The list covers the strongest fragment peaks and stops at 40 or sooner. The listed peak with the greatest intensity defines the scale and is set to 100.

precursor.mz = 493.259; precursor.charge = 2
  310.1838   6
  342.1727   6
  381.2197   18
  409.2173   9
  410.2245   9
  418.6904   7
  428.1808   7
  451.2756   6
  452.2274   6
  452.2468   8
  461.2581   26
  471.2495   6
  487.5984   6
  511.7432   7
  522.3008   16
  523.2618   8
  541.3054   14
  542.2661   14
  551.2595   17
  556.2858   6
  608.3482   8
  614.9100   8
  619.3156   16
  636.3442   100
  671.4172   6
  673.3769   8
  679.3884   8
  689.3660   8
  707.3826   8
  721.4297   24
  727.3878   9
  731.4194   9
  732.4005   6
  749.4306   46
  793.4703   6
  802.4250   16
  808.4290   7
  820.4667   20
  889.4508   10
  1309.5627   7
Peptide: LASHLNLAM(ox) (confidence 99%)
PTMs: oxidation on M9 | Chemical formula: C42H72N12O13S | Explained intensity: 55% | Backbone bonds with an ion: 5 of 8 | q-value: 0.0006 | Neutral mass: 984.503 Da | Cleavage: one end was not made by the enzyme
Identified fragments: 409.2173 b4; 452.2274 internal-SHLN; 461.2581 precursor-CH4SO++; 522.3008 b5; 608.3482 a6; 619.3156 b6-NH3; 636.3442 b6; 721.4297 a7; 731.4194 b7-H2O; 732.4005 b7-NH3; 749.4306 b7; 808.4290 y8-CH4SO; 820.4667 b8

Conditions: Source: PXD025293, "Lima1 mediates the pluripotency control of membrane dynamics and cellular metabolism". Origin (species): Mus musculus. Sample conditions: treatment: proximity-dependent biotinylation of Lima1 interactors; extract: anti-biotin antibody enrichment of biotinylated peptides. Proteins were subjected to digestion with trypsin. Acquired on timsTOF Pro. Note that fragments of known charge are reported as if singly charged.